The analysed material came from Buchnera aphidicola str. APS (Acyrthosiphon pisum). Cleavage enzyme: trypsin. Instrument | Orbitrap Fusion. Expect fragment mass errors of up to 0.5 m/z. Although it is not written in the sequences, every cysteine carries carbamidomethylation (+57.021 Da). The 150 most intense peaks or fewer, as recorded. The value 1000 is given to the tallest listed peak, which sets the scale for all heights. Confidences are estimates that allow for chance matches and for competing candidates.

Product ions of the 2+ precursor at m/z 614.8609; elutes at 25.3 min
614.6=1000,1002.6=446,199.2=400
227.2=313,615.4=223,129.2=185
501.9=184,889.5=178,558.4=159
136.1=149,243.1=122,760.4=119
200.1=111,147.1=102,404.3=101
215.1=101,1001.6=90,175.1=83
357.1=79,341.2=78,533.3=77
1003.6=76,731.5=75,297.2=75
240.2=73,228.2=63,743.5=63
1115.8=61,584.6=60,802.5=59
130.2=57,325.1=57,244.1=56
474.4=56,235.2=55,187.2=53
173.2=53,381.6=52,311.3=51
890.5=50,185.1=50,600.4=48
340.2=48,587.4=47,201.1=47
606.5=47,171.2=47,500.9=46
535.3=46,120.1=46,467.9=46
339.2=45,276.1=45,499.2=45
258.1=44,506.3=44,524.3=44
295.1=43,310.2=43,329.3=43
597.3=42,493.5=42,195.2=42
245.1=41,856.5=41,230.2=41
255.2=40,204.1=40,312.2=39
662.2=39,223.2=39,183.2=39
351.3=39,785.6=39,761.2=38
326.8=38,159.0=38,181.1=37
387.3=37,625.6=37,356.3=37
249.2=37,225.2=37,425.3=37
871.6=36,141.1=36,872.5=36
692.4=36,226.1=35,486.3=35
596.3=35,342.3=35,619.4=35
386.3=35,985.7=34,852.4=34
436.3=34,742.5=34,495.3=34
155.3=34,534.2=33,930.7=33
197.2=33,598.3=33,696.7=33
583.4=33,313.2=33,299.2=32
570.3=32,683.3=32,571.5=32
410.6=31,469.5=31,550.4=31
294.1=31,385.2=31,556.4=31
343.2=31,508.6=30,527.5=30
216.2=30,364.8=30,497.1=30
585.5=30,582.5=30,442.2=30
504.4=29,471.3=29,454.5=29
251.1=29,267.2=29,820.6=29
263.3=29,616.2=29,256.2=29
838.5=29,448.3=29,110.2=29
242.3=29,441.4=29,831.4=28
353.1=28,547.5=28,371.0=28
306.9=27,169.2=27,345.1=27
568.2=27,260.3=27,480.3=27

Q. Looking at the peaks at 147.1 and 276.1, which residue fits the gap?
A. With a residue mass of 129.0, glutamate (E) matches the gap of 129.0.

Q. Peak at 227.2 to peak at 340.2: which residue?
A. The spacing of 113.0 matches leucine or isoleucine (L/I), whose residue mass is 113.1.

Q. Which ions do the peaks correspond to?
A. 129.2 (y1-H2O), 147.1 (y1), 199.2 (a2), 227.2 (b2), 276.1 (y2), 340.2 (b3), 386.3 (y3-H2O), 387.3 (y3-NH3), 404.3 (y3), 441.4 (a4), 501.9 (y8 2+), 533.3 (y4), 534.2 (y4 iso1), 558.4 (y9 2+), 583.4 (b5), 742.5 (y6-H2O), 760.4 (y6), 889.5 (y7), 890.5 (y7 iso1), 1002.6 (y8), 1003.6 (y8 iso1), 1115.8 (y9)

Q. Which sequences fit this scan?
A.
- ILLENIEKEK (99%)